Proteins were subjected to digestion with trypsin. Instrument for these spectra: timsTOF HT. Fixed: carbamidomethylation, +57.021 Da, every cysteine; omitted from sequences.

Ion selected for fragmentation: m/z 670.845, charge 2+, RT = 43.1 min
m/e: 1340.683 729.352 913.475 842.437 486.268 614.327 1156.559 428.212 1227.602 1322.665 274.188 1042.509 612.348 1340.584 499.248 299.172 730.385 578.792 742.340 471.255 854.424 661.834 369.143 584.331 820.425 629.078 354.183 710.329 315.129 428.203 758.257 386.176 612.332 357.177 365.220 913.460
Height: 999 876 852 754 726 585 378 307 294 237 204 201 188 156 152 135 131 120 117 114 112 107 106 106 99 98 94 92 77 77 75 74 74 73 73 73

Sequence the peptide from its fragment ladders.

The neutral mass of the precursor (m/z 670.845, 2+) is 1339.675 Da.

y fragments, read from the C-terminus, starting with one water and one proton (19.018):
y2 274.188: +255.170 = maybe R + V; order not shown
y4 486.268: +212.080 = maybe D + P; order not shown
y5 614.327: +128.059 = Q
y6 729.352: +115.025 = D
y7 842.437: +113.085 = L/I
y8 913.475: +71.038 = A
y9 1042.509: +129.034 = E
y10 1156.559: +114.050 = N
y11 1227.602: +71.043 = A
Last y ion to MH+: 113.08 = L/I

For the b series, read from the N-terminus and start from a proton (1.007):
b(n) 299.172: +298.165 = a gap, left open
b(n) 428.212: +129.040 = E
b(n) 499.248: +71.036 = A
b(n) 612.332: +113.084 = L/I

Putting the steps together: LANEALDQ{212.080}{255.170}. This is not a full sequence. L stands for leucine or isoleucine, which have the same mass.

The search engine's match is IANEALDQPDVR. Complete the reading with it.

The gap of 212.080 is PD, calculated 212.080.
The gap of 255.170 is VR, calculated 255.170.
Whole peptide: calculated 1339.673 Da, measured 1339.675.

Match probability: 0.99
Fragment matches: 274.188 [y2]; 299.172 [b3]; 315.129 [int ANE]; 357.177 [int LDQ]; 428.212 [b4]; 471.255 [a5]; 486.268 [y4]; 499.248 [b5]; 612.332 [b6]; 614.327 [y5]; 661.834 [p-H2O(2+)]; 710.329 [b7-NH3]; 729.352 [y6]; 842.437 [y7]; 913.475 [y8]; 1042.509 [y9]; 1156.559 [y10]; 1227.602 [y11]; 1340.683 [p]